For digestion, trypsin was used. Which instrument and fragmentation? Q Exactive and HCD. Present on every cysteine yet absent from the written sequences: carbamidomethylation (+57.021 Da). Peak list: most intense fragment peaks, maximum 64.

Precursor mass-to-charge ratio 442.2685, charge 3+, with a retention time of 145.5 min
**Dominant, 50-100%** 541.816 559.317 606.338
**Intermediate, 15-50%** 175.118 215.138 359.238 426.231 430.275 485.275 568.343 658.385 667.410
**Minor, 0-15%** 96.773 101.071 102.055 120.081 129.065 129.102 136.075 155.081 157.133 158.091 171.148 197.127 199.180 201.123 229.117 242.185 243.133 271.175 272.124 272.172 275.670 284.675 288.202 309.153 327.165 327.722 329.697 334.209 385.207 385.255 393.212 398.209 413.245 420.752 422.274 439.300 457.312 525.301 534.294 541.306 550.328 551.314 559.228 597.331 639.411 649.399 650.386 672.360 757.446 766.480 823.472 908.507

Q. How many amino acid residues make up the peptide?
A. Length: 12 residues.

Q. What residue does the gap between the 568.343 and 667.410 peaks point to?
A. The difference is 99.067, which corresponds to valine (V), residue mass 99.068.

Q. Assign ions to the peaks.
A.
  175.118 y1
  288.202 y2
  359.238 y3
  430.275 y4
  559.317 y5
  658.385 y6
  329.697 y6++
  757.446 y7
  242.185 b2
  568.343 b5
  284.675 b5++
  667.410 b6
  334.209 b6++
  766.480 b7
  158.091 y1-NH3
  271.175 y2-NH3
  413.245 y4-NH3
  541.306 y5-H2O
  422.274 b4-H2O
  550.328 b5-H2O
  551.314 b5-NH3
  275.670 b5-H2O++
  649.399 b6-H2O
  650.386 b6-NH3
  639.411 a6
  201.123 int(VE-CO)
  229.117 int(VE)
  272.124 int(EAA)
  309.153 int(PTQ-H2O)
  327.165 int(PTQ)
  385.207 int(EAAL)
  426.231 int(PTQV)
  525.301 int(PTQVV)
  101.071 imm(Q)
  102.055 imm(E)

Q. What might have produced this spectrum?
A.
1. KLPTQVVEAALR - 99%

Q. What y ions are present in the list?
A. y1, y2, y3, y4, y5, y6 and y7.

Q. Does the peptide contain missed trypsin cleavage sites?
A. The enzyme failed to cut after K1, giving a count of 1.